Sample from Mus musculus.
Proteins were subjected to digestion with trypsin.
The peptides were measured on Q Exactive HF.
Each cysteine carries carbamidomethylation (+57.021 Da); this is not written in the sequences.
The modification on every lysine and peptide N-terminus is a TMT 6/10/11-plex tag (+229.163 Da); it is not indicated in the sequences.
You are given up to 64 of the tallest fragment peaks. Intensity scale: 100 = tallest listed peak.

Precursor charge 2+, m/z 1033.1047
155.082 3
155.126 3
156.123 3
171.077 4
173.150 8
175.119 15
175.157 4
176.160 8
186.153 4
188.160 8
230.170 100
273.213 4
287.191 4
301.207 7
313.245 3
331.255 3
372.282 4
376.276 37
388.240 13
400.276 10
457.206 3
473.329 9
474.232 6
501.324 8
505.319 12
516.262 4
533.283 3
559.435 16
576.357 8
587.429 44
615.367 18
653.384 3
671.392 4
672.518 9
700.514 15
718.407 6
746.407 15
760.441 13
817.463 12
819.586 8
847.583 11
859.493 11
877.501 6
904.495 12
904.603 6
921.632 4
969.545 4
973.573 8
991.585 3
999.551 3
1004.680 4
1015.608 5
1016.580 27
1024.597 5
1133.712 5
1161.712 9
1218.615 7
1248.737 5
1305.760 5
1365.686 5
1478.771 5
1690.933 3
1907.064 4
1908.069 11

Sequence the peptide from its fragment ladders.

Neutral precursor mass: 2064.195 Da, from m/z 1033.1047 at charge 2+.

y series read C-terminus first; origin at water plus a proton (19.018):
y1 376.276: +357.258 = K(+229.16)
y2 505.319: +129.043 = E
y3 576.357: +71.038 = A
y5 760.441: +184.084 = a gap that fits P + S (order open)
y6 817.463: +57.022 = G
y7 904.495: +87.032 = S
y 1218.615: +314.120 = a gap that fits Q + W (order open)
y 1365.686: +147.071 = F
y 1478.771: +113.085 = L/I
Remaining mass between the last y ion and MH+: 586.43 = K(+229.16) with the terminal +229.16

b series, N-terminal residue first, counted from a proton (1.007):
b1 587.429: +586.422 = K(+229.16) with the terminal +229.16
b2 700.514: +113.085 = L/I
b3 847.583: +147.069 = F
b4 904.603: +57.020 = G
b6 1161.712: +257.109 = a gap that fits A + W, or E + Q (order open)
b7 1248.737: +87.025 = S
b8 1305.760: +57.023 = G

Reading, N- to C-terminus: KLFG[257.109]SG[184.084]AEK (unresolved stretches are given as masses). Leu and Ile weigh the same, so both are written L.

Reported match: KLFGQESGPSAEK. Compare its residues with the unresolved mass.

- QE: calculated 257.101, observed 257.109
- PS: calculated 184.085, observed 184.084
Calculated mass 2064.182 Da; observed 2064.195 Da.

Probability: 0.99
Peak assignments: 230.170 -> intact tag; 587.429 -> b1; 376.276 -> y1; 559.435 -> a1; 700.514 -> b2; 760.441 -> y5; 904.495 -> y7; 817.463 -> y6; 505.319 -> y2; 847.583 -> b3; 672.518 -> a2; 1161.712 -> b6; 576.357 -> y3; 819.586 -> a3; 1218.615 -> y10; 904.603 -> b4; 1305.760 -> b8; 1248.737 -> b7; 1365.686 -> y11; 1478.771 -> y12; 1133.712 -> a6; 653.384 -> b8^2+